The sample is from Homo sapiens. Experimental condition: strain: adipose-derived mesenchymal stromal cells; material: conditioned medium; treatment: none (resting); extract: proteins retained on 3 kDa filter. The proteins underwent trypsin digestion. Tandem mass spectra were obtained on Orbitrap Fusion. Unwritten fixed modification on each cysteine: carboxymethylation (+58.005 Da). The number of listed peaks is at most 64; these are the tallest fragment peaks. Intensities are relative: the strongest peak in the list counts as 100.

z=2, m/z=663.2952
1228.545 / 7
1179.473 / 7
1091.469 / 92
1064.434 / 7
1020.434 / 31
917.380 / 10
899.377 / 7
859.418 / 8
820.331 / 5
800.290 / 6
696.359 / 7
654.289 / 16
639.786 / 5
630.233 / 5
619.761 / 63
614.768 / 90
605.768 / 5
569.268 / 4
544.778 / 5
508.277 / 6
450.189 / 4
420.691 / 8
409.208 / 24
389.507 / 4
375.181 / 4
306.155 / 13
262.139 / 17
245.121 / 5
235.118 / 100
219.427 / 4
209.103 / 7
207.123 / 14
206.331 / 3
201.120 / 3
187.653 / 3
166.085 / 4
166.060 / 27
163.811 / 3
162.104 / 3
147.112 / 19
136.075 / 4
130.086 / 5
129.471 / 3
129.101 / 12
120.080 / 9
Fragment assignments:
* 147.112 = y1 +K
* 262.139 = y2 +D
* 409.208 = y3 +F
* 508.277 = y4 +V
* 696.359 = y6 +ST
* 859.418 = y7 +Y
* 1020.434 = y8 +C
* 1091.469 = y9 +A
* 614.768 = y10 2+ +H
* 235.118 = b2 +PH
* 306.155 = b3 +A
* 630.233 = b5 +CY
* 917.380 = b8 +STV
* 1179.473 = b10 +FD
* 129.101 = y1-H2O
* 130.086 = y1-NH3
* 605.768 = y10-H2O 2+
* 899.377 = b8-H2O
* 450.189 = b8-H2O 2+
* 207.123 = a2
* 654.289 = p-H2O 2+
* 209.103 = int(HA)
* 120.080 = imm(F)
* 136.075 = imm(Y)
Hits: {"PHACYSTVFDK": "high, 99%"}
Chemical formula: C59H84N14O19S; Theoretical neutral mass: 1324.5758 Da; Mass error: +0.0 ppm; Intensity explained: 74%; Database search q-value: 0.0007; From protein: Albumin (ALB, P02769); Position in protein: 389-399; Taxon: Bos taurus; Order taken from the database: S6-T7